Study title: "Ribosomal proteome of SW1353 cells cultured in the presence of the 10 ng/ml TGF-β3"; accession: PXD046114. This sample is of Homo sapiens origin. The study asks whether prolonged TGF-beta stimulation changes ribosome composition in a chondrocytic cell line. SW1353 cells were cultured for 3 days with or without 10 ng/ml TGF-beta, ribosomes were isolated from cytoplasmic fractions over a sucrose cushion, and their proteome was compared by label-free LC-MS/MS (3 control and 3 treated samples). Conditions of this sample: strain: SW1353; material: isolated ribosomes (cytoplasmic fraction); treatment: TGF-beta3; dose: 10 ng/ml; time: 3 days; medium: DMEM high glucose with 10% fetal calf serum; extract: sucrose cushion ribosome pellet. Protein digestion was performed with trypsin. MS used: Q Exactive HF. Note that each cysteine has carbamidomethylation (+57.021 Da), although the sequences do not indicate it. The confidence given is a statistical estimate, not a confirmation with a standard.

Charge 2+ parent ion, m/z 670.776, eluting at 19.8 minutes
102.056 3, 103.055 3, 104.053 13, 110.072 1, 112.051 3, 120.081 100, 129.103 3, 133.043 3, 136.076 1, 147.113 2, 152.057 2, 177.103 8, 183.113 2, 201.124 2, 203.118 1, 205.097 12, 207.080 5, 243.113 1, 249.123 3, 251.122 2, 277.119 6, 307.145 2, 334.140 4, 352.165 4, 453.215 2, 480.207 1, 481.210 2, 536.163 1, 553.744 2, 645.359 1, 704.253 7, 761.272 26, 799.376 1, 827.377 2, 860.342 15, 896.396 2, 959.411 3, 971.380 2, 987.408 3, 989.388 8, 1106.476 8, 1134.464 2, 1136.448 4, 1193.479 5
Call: not identified
Observed mass: 1339.537 Da